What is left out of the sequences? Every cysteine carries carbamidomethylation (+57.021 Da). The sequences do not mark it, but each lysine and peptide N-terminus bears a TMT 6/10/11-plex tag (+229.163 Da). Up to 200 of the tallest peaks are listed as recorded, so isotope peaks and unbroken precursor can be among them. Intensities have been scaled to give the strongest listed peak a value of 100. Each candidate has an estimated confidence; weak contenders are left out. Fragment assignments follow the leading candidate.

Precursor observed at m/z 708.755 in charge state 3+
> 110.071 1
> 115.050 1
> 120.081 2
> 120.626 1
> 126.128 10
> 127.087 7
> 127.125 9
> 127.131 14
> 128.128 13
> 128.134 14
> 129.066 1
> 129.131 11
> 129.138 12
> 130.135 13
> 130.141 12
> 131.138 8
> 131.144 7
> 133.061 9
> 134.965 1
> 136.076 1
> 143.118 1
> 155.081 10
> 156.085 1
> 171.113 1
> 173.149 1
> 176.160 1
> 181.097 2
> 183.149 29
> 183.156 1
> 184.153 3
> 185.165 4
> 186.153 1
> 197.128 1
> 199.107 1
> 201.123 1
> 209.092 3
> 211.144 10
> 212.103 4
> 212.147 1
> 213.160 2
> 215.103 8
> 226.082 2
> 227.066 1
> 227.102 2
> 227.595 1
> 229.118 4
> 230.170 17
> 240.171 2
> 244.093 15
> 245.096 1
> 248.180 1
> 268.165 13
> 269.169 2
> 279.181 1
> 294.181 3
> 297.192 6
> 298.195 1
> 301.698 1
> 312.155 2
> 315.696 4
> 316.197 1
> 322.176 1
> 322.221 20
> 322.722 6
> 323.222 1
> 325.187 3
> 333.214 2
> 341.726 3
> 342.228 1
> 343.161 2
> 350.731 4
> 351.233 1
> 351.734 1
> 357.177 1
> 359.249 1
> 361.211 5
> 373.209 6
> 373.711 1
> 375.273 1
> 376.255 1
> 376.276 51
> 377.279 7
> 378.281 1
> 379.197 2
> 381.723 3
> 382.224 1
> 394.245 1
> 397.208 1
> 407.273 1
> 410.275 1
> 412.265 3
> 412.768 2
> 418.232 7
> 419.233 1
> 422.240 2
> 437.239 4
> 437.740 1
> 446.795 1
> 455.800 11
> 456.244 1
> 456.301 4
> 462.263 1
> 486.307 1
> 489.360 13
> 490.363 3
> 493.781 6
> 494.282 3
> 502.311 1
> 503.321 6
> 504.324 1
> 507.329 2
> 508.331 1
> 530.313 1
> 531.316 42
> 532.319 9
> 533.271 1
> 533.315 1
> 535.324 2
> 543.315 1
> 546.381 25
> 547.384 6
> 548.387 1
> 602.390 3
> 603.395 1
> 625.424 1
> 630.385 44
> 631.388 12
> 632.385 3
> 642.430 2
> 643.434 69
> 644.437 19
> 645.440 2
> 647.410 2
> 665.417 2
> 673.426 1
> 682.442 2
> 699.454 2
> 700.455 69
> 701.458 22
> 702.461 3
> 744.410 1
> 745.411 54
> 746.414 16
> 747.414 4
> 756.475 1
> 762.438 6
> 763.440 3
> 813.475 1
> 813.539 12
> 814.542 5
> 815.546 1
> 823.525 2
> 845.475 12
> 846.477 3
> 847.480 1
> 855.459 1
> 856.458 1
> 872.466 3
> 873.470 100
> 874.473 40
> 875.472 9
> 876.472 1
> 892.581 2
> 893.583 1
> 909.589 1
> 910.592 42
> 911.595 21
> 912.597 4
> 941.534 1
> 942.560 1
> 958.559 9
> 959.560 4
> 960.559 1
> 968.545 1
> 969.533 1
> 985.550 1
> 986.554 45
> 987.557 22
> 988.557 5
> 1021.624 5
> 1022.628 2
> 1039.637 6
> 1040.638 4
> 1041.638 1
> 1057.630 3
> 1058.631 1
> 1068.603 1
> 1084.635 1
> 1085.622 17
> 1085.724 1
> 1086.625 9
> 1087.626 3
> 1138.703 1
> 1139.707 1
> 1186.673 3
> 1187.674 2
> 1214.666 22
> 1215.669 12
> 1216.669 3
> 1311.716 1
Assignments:
- y1 +K, 376.276
- y2 +I, 489.360
- y3 +G, 546.381
- y4 +P, 643.434
- y4 2+, 322.221
- y5 +G, 700.455
- y5 2+, 350.731
- y6 +L, 813.539
- y6 2+, 407.273
- y7 +P, 910.592
- y7 2+, 455.800
- y8 +E, 1039.637
- y9 +V, 1138.703
- b1 +M, 361.211
- b2 +G, 418.232
- b3 +L, 531.316
- b4 +V, 630.385
- b5 +D, 745.411
- b6 +Q, 873.470
- b7 +L, 986.554
- b8 +V, 1085.622
- b9 +E, 1214.666
- b10 +P, 1311.716
- y1-NH3, 359.249
- y4-H2O, 625.424
- y8-H2O, 1021.624
- b6-H2O, 855.459
- b7-H2O, 968.545
- b7-NH3, 969.533
- b8-NH3, 1068.603
- a1, 333.214
- a3, 503.321
- a4, 602.390
- a6, 845.475
- a7, 958.559
- a8, 1057.630
- a9, 1186.673
- int. GP-CO, 127.087
- int. GL-CO, 143.118
- int. GP, 155.081
- int. GL, 171.113
- int. PL-CO, 183.149
- int. LV-CO, 185.165
- int. EP-CO, 199.107
- int. VE-CO, 201.123
- int. EP-H2O, 209.092
- int. PL, 211.144
- int. GPG, 212.103
- int. LV, 213.160
- int. VD, 215.103
- int. EP, 227.102
- int. VE, 229.118
- int. DQ, 244.093
- int. PLG, 268.165
- int. LGPG, 325.187
- int. VDQ, 343.161
- int. DQL, 357.177
- int. EPLG, 397.208
- int. PLGPG, 422.240
- int. LVDQ, 456.244
- int. PLGPGI, 535.324
- tag ion, 230.170
- tag reporter, 126.128
- tag reporter, 127.125
- tag reporter, 127.131
- tag reporter, 128.128
- tag reporter, 128.134
- tag reporter, 129.131
- tag reporter, 129.138
- tag reporter, 130.135
- tag reporter, 130.141
- tag reporter, 131.138
- tag reporter, 131.144
- int. GP isotope, 156.085
- int. PL-CO isotope, 184.153
- int. PL isotope, 212.147
- int. DQ isotope, 245.096
- int. PLG isotope, 269.169
- y4 2+ isotope, 322.722
- y4 2+ 2nd isotope, 323.222
- y5 2+ isotope, 351.233
- y5 2+ 2nd isotope, 351.734
- y1 isotope, 377.279
- y1 2nd isotope, 378.281
- b2 isotope, 419.233
- y7 2+ isotope, 456.301
- y2 isotope, 490.363
- a3 isotope, 504.324
- b3 isotope, 532.319
- y3 isotope, 547.384
- y3 2nd isotope, 548.387
- a4 isotope, 603.395
- b4 isotope, 631.388
- y4 isotope, 644.437
- y4 2nd isotope, 645.440
- y5 isotope, 701.458
- y5 2nd isotope, 702.461
- b5 isotope, 746.414
- b5 2nd isotope, 747.414
- y6 isotope, 814.542
- y6 2nd isotope, 815.546
- a6 isotope, 846.477
- a6 2nd isotope, 847.480
- b6-H2O isotope, 856.458
- b6 isotope, 874.473
- b6 2nd isotope, 875.472
- b6 3rd isotope, 876.472
- y7 isotope, 911.595
- y7 2nd isotope, 912.597
- a7 isotope, 959.560
- a7 2nd isotope, 960.559
- b7 isotope, 987.557
- b7 2nd isotope, 988.557
- y8-H2O isotope, 1022.628
- y8 isotope, 1040.638
- y8 2nd isotope, 1041.638
- a8 isotope, 1058.631
- b8 isotope, 1086.625
- b8 2nd isotope, 1087.626
- y9 isotope, 1139.707
- a9 isotope, 1187.674
- b9 isotope, 1215.669
- b9 2nd isotope, 1216.669
Leading candidate: MGLVDQLVEPLGPGIK
Confidence: firm
Intensity explained: 90%
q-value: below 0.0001
Source protein: Trifunctional enzyme subunit alpha, mitochondrial (Hadha, Q8BMS1)
Protein positions: 215-230
Taxon: Mus musculus
Residues the ladder does not order: none

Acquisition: organism=Mus musculus. Sample details: strain: C57BL/6N; sex: male and female mixed in TMT set. The digest was prepared with trypsin. Mass spectrometer Orbitrap Exploris 240, fragmentation HCD.